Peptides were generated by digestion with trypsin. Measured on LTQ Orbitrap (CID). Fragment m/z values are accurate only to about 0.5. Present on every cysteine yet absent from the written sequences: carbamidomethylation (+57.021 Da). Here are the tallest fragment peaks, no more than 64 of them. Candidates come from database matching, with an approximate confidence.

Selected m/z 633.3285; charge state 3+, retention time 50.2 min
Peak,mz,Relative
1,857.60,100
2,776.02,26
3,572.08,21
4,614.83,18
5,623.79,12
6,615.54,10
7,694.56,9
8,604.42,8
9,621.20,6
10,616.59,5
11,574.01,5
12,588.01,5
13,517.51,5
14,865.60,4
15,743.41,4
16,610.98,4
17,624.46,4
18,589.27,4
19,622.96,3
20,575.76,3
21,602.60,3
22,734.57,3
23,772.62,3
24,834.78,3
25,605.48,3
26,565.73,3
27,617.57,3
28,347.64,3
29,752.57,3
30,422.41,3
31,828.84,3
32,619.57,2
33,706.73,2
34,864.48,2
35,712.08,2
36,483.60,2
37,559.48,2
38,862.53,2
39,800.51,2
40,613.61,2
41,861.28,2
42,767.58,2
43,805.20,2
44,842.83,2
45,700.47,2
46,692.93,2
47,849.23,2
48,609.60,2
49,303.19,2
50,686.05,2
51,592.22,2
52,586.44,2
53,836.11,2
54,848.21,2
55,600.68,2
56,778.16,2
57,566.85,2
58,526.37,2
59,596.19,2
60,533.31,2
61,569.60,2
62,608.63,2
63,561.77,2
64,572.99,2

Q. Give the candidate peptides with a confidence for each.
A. ALYYQLLADLDSKNDR, probability 98%

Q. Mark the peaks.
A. 694.56 (y12(2+)), 776.02 (y13(2+)), 857.60 (y14(2+)), 572.08 (y14(3+)), 865.60 (b7)

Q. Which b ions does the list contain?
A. b7.

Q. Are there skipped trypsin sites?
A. Number missed: 1, directly after K13.